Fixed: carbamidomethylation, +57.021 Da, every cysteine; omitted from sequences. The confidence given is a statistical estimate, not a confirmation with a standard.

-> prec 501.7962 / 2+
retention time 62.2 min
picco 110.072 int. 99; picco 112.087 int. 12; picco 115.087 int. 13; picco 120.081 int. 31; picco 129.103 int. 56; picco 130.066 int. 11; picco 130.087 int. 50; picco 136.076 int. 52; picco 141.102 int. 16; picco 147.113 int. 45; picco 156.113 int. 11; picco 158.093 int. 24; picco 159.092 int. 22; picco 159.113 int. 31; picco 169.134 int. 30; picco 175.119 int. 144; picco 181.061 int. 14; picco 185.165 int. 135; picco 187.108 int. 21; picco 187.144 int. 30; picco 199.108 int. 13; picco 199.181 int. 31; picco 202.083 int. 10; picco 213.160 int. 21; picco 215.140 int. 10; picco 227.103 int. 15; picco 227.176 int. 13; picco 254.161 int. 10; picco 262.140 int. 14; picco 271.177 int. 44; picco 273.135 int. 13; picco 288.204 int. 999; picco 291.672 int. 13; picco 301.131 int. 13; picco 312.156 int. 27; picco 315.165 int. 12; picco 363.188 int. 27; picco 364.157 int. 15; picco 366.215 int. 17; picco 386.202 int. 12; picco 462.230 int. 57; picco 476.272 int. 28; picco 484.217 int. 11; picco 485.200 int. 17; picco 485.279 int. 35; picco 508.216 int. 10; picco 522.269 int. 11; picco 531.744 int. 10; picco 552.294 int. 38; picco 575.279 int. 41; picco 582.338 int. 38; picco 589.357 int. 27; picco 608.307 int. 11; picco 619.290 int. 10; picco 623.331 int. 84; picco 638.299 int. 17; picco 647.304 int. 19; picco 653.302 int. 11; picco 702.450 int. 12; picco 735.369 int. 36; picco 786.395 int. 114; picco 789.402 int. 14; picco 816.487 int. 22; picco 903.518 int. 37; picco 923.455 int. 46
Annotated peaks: y1 (147.113); y2 (262.140); y3 (363.188); y4 (476.272); y5 (589.357); y7 (816.487); y8 (903.518); b2 (187.108); y1-H2O (129.103); y1-NH3 (130.087); a2 (159.113)
Plausible peptides: {"VSNLLLTDK": "highly likely, 90%"}
Mods: none
Formula: C44H79N11O15
Calculated monoisotopic mass: 1001.5757 Da
Mass error: +2.1 ppm
Explained intensity: 12%
Backbone bonds with an ion: 7 of 8
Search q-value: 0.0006
Protein: Cdc2-related kinase (692764, O17508)
Position in protein: 180-188

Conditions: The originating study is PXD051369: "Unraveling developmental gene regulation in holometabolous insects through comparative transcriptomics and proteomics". Species sampled: Bombyx mori. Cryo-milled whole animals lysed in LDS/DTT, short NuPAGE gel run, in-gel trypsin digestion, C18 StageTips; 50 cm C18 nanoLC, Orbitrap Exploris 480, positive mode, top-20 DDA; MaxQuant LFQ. Conditions of this sample: material: whole animal; time: pupa, day 3 post-pupation; stage: pupa. For digestion, trypsin was used. Data were collected with HCD fragmentation on Orbitrap Exploris 480.